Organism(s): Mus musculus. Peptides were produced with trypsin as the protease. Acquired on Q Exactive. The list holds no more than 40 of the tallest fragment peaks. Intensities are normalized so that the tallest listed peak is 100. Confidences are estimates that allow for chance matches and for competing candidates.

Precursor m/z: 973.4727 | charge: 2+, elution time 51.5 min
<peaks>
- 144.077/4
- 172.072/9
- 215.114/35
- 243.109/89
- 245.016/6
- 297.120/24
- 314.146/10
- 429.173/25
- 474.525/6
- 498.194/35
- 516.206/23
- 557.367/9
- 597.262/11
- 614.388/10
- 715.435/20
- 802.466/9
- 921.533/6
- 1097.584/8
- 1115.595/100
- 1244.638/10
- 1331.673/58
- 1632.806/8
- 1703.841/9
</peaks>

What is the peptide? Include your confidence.
[+57.0215]-NAADSVSEPSESTGPITVK
Estimated confidence: 0.90

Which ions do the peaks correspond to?
ion	m/z
a1	144.08
b1	172.07
a2	215.11
b2	243.11
b3-NH3	297.12
b3	314.15
b4	429.17
b5-H2O	498.19
b5	516.21
y5	557.37
b6-H2O	597.26
y6	614.39
y7	715.44
y8	802.47
y11-H2O	1097.58
y11	1115.60
y12	1244.64
y13	1331.67
y16	1632.81
y17	1703.84

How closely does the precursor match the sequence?
Using the theoretical m/z of 973.4711, one obtains an error of +1.7 ppm.